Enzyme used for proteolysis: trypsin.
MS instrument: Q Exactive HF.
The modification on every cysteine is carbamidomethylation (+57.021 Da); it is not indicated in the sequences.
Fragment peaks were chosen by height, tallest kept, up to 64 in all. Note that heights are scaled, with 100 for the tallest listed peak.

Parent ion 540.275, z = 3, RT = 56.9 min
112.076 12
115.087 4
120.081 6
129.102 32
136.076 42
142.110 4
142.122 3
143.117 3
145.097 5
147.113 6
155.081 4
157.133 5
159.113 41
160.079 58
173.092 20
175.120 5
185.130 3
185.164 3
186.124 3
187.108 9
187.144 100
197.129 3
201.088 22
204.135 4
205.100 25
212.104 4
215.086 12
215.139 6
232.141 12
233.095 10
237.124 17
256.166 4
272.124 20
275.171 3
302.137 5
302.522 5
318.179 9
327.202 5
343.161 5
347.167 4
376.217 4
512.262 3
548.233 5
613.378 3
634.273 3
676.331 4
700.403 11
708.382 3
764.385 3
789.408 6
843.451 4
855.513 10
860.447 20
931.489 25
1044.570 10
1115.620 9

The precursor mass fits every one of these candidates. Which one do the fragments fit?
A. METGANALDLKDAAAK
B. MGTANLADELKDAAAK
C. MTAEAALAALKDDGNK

Option C, MTAEAALAALKDDGNK. In terms of matched b and y ions, the counts are 2 for A, 2 for B and 10 for C.

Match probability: 98%
Ions assigned:
mz,ion
129.102,y1-H2O
147.113,y1
205.100,a2
215.086,b2-H2O
233.095,b2
256.166,int(AAL)
272.124,int(AEA)
302.137,int(TAE)
318.179,y3
327.202,int(AALA)
343.161,int(AEAA)
548.233,y5
676.331,y6
789.408,y7
860.447,y8
931.489,y9
1044.570,y10
1115.620,y11